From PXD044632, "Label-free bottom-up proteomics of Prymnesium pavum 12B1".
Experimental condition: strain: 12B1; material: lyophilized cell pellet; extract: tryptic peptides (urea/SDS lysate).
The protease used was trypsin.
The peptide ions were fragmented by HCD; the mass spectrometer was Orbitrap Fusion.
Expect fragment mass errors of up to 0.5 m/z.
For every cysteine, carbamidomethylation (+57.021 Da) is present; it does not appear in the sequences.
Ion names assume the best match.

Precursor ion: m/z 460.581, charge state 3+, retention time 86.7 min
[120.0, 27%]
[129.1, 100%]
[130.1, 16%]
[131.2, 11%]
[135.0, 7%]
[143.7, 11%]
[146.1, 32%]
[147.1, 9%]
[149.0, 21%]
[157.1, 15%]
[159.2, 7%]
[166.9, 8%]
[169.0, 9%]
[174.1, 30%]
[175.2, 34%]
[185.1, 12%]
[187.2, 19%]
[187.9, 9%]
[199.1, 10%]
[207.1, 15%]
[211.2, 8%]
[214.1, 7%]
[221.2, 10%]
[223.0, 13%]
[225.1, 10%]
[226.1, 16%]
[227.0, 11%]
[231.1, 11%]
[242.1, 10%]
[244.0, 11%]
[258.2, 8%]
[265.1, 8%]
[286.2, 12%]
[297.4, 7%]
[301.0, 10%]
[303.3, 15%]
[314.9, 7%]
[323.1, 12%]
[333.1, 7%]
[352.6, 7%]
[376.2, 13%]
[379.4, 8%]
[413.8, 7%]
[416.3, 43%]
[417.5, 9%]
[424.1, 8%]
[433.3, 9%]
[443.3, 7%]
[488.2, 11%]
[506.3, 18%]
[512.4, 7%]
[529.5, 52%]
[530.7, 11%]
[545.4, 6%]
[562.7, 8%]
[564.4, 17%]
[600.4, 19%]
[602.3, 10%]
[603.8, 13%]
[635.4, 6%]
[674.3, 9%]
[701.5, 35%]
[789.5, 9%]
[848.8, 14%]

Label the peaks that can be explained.
mz,ion
175.2,y(1)
303.3,y(2)
416.3,y(3)
529.5,y(4)
600.4,y(5)
301.0,y(5)++
701.5,y(6)
174.1,b(1)
512.4,y(4)-NH3
146.1,a(1)
376.2,a(3)
120.0,F immonium
417.5,y(3) iso1
530.7,y(4) iso1

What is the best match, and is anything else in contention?
[Acetyl]-MDDKFTALLKR (very strong, 99%)

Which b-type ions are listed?
b1.